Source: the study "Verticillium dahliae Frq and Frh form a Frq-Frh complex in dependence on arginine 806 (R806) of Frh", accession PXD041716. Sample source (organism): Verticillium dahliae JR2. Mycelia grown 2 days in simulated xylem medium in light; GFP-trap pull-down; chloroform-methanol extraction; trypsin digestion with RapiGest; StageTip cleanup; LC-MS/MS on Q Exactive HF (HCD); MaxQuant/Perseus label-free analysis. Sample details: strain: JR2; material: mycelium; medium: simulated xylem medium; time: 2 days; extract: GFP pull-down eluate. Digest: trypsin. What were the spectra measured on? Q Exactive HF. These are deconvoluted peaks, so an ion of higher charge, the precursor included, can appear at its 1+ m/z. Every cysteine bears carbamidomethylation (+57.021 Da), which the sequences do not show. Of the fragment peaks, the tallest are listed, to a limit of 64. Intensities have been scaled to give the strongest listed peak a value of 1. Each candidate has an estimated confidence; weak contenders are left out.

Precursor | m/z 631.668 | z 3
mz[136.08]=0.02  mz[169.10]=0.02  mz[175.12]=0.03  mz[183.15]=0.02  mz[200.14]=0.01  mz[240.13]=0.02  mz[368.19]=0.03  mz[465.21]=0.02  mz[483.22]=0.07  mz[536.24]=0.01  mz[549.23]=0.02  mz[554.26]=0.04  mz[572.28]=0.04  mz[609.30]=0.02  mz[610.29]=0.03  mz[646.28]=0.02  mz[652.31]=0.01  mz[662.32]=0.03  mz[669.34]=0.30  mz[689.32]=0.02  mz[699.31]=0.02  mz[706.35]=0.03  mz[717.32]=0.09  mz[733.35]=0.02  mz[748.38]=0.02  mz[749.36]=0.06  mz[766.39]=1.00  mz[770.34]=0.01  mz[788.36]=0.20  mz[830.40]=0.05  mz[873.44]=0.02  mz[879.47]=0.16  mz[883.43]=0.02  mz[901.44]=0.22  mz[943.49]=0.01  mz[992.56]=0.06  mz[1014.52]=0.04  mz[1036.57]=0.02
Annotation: {"imm. Y": 136.08, "b2": 169.10, "y1": 175.12, "b3": 240.13, "b5": 368.19, "int PAAGAD": 483.22, "b7-H2O": 536.24, "b7": 554.26, "y4": 572.28, "y5-NH3": 652.31, "y5": 669.34, "b8-H2O": 699.31, "b8": 717.32, "y6-H2O": 748.38, "y6-NH3": 749.36, "y6": 766.39, "b9-H2O": 770.34, "b9": 788.36, "a10": 873.44, "y7": 879.47, "b10-H2O": 883.43, "b10": 901.44, "y8": 992.56, "b11": 1014.52}
Best hit: APAAGADYALILPPSYFR [probable, 95%]
Modifications: none
Calculated monoisotopic mass: 1891.9832 Da
Intensity explained: 89%
Bonds covered: 12 of 17
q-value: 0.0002
Precursor neutral mass: 1891.982 Da
Residues whose order the peaks leave open: A1-P2, A4-G5, A6-D7, S15-F17